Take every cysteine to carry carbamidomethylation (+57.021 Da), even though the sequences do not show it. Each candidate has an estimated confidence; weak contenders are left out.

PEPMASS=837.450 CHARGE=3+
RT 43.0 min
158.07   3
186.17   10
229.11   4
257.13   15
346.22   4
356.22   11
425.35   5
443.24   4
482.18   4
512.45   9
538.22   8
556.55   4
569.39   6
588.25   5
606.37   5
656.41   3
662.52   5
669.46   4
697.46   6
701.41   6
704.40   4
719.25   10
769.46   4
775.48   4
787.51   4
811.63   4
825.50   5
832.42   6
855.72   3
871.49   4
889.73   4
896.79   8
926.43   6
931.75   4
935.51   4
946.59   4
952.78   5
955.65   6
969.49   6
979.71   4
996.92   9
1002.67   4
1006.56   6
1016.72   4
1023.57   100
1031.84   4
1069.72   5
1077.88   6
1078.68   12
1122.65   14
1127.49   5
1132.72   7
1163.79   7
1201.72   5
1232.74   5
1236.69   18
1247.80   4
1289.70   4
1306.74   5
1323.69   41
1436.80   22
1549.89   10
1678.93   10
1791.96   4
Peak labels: 1023.57 [y9], 1323.69 [y12], 1436.80 [y13], 1236.69 [y11], 257.13 [b3], 1122.65 [y10], 356.22 [b4], 1549.89 [y14], 719.25 [y13++ or y19+++], 186.17 [b2], 1678.93 [y15], 996.92 [y18++], 512.45 [y9++], 896.79 [y16++], 697.46 [y6], 832.42 [b8], 569.39 [y5], 701.41 [b7-H2O], 926.43 [y8], 606.37 [b6], 825.50 [y7], 662.52 [y12++], 1306.74 [y12-NH3], 588.25 [b6-H2O], 1791.96 [y16], 775.48 [y14++], 229.11 [a3], 482.18 [y4]
Proposed peptides:
1) NAAVYSIIELLSNVPTQQSHAVR (very strong)
Cleavages seen: 18 of 22; Neutral mass: 2509.328 Da

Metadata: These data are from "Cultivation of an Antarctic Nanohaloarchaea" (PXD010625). The sample: run type: fraction series; organism: Candidatus Nanohaloarchaeum antarcticus with Halorubrum lacusprofundi (enrichment co-culture); material: cells (whole cell protein extract); extract: SDS-PAGE gel slice, in-gel trypsin digest; fraction: gel slice below 52 kDa. Cleaved with trypsin. MS/MS acquired on Orbitrap Fusion Lumos. MS2 resolution: low (0.5 m/z tolerance).